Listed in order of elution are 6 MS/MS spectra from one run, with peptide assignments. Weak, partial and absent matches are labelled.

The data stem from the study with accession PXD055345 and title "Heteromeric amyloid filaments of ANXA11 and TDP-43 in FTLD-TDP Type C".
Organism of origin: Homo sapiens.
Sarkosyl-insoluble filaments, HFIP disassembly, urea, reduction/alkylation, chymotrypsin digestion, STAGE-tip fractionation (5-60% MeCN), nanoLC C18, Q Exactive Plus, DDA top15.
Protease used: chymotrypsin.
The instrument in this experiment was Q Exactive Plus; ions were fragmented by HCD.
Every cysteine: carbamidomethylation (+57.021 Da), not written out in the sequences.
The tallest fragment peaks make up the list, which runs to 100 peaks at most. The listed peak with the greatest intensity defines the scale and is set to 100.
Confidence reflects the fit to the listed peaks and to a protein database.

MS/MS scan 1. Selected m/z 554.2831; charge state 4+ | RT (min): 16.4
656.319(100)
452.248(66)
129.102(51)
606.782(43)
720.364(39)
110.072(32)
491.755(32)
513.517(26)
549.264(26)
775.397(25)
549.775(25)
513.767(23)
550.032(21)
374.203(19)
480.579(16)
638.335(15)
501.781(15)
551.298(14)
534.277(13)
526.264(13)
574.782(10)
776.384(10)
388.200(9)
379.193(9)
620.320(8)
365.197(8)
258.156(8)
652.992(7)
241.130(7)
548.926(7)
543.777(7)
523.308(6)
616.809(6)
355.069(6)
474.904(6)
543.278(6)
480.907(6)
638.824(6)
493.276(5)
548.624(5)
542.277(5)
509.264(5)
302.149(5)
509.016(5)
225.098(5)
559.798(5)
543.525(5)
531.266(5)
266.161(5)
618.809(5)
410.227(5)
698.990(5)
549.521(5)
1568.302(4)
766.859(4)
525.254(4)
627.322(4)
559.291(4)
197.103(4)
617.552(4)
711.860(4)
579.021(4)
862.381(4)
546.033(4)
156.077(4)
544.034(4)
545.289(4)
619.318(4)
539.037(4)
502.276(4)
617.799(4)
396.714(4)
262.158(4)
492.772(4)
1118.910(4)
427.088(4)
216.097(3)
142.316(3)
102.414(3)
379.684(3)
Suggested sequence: TRHGVSHKVDDSSGSIGRRY
Confidence: probable, 90%
PTMs: none
Formula: C91H148N34O31
Calculated monoisotopic mass: 2213.1050 Da
Mass error: -0.8 ppm
Share of listed intensity explained: 63%
Fragment ions: 656.319 y12++, 452.248 b8++, 606.782 y11++, 720.364 y13++, 110.072 Imm-H, 491.755 y9++, 549.264 y10++, 775.397 b7+, 549.775 p-H2O++++, 550.032 p-NH3++++, 480.579 y13+++, 638.335 b6+, 501.781 b9++, 551.298 b5+, 534.277 b5-NH3+, 526.264 y14+++, 388.200 b7++, 379.193 b7-H2O++, 620.320 b6-H2O+, 258.156 b2+, 652.992 y18+++, 241.130 b2-NH3+, 523.308 a5+, 616.809 b11++, 225.098 internal SH, 266.161 internal HK, 766.859 b15-H2O++, 559.291 b10++, 197.103 internal SH-CO, 492.772 b9-H2O++, 379.684 b7-NH3++

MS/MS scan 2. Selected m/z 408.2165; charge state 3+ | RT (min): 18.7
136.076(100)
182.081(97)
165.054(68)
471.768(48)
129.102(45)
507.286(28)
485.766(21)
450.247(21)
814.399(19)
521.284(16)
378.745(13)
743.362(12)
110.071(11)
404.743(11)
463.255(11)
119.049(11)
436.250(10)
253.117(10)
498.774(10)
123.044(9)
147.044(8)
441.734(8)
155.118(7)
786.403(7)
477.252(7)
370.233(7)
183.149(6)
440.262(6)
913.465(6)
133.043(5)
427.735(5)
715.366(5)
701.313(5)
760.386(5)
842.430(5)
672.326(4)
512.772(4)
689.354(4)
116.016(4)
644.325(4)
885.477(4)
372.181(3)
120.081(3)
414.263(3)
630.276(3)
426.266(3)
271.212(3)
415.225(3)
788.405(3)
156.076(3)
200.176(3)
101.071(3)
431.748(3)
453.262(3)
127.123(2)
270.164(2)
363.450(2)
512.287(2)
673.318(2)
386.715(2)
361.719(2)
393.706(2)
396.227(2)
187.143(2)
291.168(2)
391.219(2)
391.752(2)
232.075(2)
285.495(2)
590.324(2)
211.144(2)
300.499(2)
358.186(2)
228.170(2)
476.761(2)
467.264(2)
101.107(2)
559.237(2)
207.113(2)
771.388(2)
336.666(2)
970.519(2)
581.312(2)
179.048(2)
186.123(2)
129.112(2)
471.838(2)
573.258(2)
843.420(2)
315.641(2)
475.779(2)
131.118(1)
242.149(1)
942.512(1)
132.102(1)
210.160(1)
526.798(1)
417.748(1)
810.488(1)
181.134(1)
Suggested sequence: KVLQRNCAAY
Confidence: possible, 50%
Runners-up: KVIQRNCAAY - possible, 50%
Fragment ions (best match): 136.076 Imm-Y, 182.081 y1+, 485.766 b8++, 450.247 b7++, 521.284 b9++, 253.117 y2+, 441.734 b7-NH3++, 477.252 b8-NH3++, 370.233 b6++, 133.043 Imm-C(cam), 512.772 b9-NH3++, 200.176 a2+, 101.071 Imm-Q, 361.719 b6-NH3++, 211.144 b2-NH3+, 228.170 b2+, 476.761 b8-H2O++, 101.107 a1+, 559.237 internal QRNC, 970.519 b8+, 129.112 Imm-R, 210.160 b2-H2O+

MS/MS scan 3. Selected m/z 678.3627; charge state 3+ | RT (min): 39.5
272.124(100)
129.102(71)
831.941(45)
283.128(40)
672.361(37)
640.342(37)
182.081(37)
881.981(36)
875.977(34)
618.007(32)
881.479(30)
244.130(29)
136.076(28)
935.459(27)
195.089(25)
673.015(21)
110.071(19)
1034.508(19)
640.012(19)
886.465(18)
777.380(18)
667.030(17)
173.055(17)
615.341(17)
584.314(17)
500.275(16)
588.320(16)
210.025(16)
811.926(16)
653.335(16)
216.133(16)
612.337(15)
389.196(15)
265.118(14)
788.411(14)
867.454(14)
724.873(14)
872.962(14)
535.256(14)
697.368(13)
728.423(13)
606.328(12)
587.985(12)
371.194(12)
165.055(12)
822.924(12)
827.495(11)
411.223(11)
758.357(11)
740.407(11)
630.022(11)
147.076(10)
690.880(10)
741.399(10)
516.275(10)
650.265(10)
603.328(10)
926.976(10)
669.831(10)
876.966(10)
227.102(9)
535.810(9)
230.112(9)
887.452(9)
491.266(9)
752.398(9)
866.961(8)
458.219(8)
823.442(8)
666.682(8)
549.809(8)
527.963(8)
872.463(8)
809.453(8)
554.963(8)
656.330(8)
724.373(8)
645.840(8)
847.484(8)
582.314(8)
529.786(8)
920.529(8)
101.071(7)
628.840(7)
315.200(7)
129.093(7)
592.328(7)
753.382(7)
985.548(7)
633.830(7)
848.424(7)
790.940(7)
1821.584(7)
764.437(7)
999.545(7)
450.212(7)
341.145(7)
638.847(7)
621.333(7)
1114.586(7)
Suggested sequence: DGVVSKGDKIVSAHTQKTY
Confidence: confident, 99%
PTMs: none
Formula: C88H145N25O30
Calculated monoisotopic mass: 2032.0589 Da
Mass error: +3.6 ppm
Share of listed intensity explained: 60%
Fragment ions: 272.124 b3+, 831.941 y15++, 283.128 y2+, 672.361 p-H2O+++, 640.342 y5+, 182.081 y1+, 881.981 y16++ iso1, 875.977 b17++, 881.479 y16++, 244.130 a3+, 136.076 Imm-Y, 935.459 y8+, 110.071 Imm-H, 1034.508 y9+, 640.012 y18+++, 886.465 b9+, 777.380 y6+, 173.055 b2+, 584.314 b12-H2O++, 500.275 b10++, 588.320 y16+++ iso1, 811.926 b16++, 216.133 internal SK, 389.196 y6++, 265.118 y2-H2O+, 867.454 b17-NH3++, 724.873 y13++ iso1, 872.962 y16-NH3++, 697.368 b14++, 587.985 y16+++, 371.194 b4+, 822.924 y15-H2O++, 411.223 y3+, 758.357 b8+, 230.112 internal TQ, 491.266 b10-H2O++, 866.961 b17-H2O++, 458.219 b5+, 823.442 y15-NH3++, 549.809 b11++, 872.463 y16-H2O++, 724.373 y13++, 101.071 Imm-Q, 628.840 b13++, 315.200 internal VSK, 848.424 y7+, 999.545 b10+

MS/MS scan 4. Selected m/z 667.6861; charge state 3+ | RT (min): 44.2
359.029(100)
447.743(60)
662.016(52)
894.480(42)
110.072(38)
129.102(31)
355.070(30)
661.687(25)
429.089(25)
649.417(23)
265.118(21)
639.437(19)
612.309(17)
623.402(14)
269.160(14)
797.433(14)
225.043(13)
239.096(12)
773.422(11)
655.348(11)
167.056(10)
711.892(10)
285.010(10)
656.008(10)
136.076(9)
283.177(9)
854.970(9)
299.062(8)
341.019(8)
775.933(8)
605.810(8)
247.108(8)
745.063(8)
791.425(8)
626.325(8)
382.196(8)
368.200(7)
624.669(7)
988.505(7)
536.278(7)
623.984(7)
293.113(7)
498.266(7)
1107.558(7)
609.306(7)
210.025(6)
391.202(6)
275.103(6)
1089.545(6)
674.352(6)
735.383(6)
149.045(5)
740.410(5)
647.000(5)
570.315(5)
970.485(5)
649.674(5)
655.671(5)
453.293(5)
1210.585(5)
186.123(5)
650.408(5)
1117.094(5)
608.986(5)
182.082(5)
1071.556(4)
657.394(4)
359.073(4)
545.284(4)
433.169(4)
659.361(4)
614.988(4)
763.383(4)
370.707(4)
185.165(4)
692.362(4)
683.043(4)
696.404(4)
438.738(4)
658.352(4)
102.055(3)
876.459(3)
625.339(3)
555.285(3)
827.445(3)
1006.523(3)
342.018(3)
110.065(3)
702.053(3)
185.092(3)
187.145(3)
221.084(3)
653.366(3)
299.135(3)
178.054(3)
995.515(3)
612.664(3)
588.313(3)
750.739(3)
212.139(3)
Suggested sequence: EYGTKLVGGTTPGKGGQTHL
Confidence: confident, 99%
PTMs: none
Formula: C87H141N25O29
Calculated monoisotopic mass: 2000.0327 Da
Mass error: +1.9 ppm
Share of listed intensity explained: 47%
Fragment ions: 447.743 y9++, 662.016 p-NH3+++, 894.480 y9+, 110.072 Imm-H, 661.687 p-H2O+++, 265.118 a2+, 612.309 y6+, 269.160 y2+, 797.433 y8+, 773.422 b7-H2O+, 655.348 y14++, 711.892 y15++, 136.076 Imm-Y, 283.177 internal PGK, 854.970 y18++, 775.933 y16++, 605.810 y13++, 791.425 b7+, 624.669 y19+++, 988.505 b10-H2O+, 293.113 b2+, 498.266 y4+, 1107.558 b11+, 275.103 b2-H2O+, 1089.545 b11-H2O+, 674.352 b6-H2O+, 740.410 y7+, 570.315 y18+++, 186.123 internal GK, 545.284 b11-H2O++, 433.169 b4-H2O+, 370.707 y7++, 692.362 b6+, 438.738 y9-H2O++, 102.055 a1+, 876.459 y9-H2O+, 555.285 y5+, 1006.523 b10+, 995.515 y10+

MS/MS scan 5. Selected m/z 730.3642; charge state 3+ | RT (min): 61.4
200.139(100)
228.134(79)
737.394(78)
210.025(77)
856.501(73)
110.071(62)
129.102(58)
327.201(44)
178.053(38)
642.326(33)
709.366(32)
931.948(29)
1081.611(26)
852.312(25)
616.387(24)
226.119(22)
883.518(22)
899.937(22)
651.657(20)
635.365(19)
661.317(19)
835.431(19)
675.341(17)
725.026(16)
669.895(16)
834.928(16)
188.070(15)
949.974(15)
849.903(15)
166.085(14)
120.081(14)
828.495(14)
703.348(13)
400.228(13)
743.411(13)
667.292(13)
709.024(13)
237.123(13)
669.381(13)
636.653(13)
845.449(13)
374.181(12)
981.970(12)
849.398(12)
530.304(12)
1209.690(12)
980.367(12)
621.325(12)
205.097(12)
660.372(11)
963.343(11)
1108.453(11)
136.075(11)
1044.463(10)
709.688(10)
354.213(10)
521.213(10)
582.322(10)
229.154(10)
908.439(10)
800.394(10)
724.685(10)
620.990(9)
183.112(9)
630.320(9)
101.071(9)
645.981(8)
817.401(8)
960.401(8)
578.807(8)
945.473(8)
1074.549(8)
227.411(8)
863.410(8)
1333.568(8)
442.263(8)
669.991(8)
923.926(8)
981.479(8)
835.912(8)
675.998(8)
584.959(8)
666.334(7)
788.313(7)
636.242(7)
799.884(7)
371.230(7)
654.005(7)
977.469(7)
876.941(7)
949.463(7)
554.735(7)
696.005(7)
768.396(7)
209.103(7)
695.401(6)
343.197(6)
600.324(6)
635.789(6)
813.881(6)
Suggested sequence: NLVPRYIPQKQSEDM(+15.99)HAF
Confidence: confident, 99%
PTMs: oxidation on M15
Formula: C97H149N27O29S
Calculated monoisotopic mass: 2188.0735 Da
Mass error: -1.3 ppm
Share of listed intensity explained: 48%
Fragment ions: 200.139 a2+, 228.134 b2+, 856.501 b7+, 110.071 Imm-H, 327.201 b3+, 931.948 y15++, 1081.611 b9+, 852.312 y7+, 226.119 internal PQ, 899.937 b15-NH3++, 835.431 b14++ iso1, 725.026 p-NH3+++ iso1, 834.928 b14++, 166.085 y1+, 120.081 Imm-F, 743.411 b6+, 667.292 y11++, 709.024 p-CH4SO+++, 237.123 y2+, 669.381 b11++, 374.181 y3+, 530.304 internal PRYI, 1209.690 b10+, 980.367 y8+, 660.372 b11-H2O++, 963.343 y8-NH3+, 1108.453 y9+, 136.075 Imm-Y, 1044.463 y9-CH4SO+, 354.213 internal PQK, 521.213 y4+, 908.439 b15++, 724.685 p-NH3+++, 101.071 Imm-Q, 1333.568 y11+, 981.479 y16++, 788.313 y7-CH4SO+, 636.242 y5+, 554.735 y9++, 209.103 internal HA

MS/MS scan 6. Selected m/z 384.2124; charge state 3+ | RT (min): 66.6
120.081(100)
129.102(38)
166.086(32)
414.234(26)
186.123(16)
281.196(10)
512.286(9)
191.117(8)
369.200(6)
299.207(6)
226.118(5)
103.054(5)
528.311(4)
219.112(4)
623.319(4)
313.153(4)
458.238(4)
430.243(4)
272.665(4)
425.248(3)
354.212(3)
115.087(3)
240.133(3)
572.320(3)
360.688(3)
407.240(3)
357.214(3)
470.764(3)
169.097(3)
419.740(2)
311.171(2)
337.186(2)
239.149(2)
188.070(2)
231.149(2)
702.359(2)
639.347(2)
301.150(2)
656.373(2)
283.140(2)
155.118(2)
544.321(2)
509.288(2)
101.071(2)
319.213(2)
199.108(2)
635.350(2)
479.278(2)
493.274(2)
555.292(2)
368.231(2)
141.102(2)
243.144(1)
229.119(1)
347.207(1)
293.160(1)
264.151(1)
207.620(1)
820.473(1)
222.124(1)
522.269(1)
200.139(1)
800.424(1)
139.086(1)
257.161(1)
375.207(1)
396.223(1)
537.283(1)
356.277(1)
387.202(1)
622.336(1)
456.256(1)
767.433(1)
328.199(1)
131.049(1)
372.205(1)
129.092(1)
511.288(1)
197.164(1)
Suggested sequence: GKLDPQKAFF
Confidence: confident, 99%
PTMs: none
Formula: C55H83N13O14
Calculated monoisotopic mass: 1149.6182 Da
Mass error: -2.5 ppm
Share of listed intensity explained: 69%
Fragment ions: 120.081 Imm-F, 166.086 y1+, 414.234 b4+, 186.123 b2+, 281.196 b3-H2O+, 512.286 y4+, 191.117 internal AF-CO, 369.200 y6++, 299.207 b3+, 226.118 internal PQ, 219.112 internal AF, 623.319 y5-NH3+, 313.153 y2+, 425.248 internal PQKA, 354.212 internal PQK, 572.320 internal PQKAF, 360.688 y6-NH3++, 357.214 internal KLD, 169.097 b2-NH3+, 419.740 b8++, 311.171 b6-H2O++, 639.347 b6+, 101.071 Imm-Q, 199.108 b4-NH3++, 493.274 b9++, 141.102 b3-H2O++, 229.119 internal LD, 347.207 internal KAF, 207.620 b4++, 820.473 b8-H2O+, 200.139 internal KA, 257.161 internal QK, 396.223 b4-H2O+, 767.433 b7+, 328.199 internal QKA, 511.288 b5+